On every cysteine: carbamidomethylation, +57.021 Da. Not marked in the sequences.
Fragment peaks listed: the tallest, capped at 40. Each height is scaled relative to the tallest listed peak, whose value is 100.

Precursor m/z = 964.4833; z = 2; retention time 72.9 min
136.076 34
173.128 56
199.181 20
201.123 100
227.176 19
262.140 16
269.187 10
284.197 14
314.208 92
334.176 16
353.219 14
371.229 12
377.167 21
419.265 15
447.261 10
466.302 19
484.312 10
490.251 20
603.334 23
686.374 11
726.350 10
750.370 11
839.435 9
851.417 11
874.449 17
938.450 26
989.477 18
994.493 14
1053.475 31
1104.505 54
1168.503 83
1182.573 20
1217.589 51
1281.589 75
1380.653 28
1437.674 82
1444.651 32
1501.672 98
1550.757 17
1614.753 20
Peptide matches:
1) SILLGYIDDSTM(ox)LLDDK - almost certain
Molecular formula: C84H138N18O31S; Calculated mass: 1926.9496 Da; Mass error: +1.3 ppm; Backbone bonds with an ion: 14 of 16; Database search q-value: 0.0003; Measured neutral mass: 1926.952 Da; Residues the ladder does not order: S1-I2, D16-K17
Matched peaks: 201.123: b2; 1501.672: y13; 314.208: b3; 1168.503: y10; 1437.674: y13-CH4SO; 1281.589: y11; 173.128: a2; 1104.505: y10-CH4SO; 1217.589: y11-CH4SO; 136.076: imm(Y); 1444.651: y12; 1053.475: y9; 1380.653: y12-CH4SO; 938.450: y8; 603.334: y5; 377.167: y3; 199.181: internal IL-CO; 1614.753: y14; 490.251: y4; 227.176: internal IL; 466.302: b5-H2O; 989.477: y9-CH4SO; 874.449: y8-CH4SO; 1550.757: y14-CH4SO; 262.140: y2; 334.176: internal LGY; 284.197: internal LLG; 750.370: y6; 851.417: y7; 686.374: y6-CH4SO; 484.312: b5; 447.261: internal LLGY

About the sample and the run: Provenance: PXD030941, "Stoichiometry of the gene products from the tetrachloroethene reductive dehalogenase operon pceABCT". Proteolysis: trypsin. The spectra were recorded on Orbitrap Exploris 480.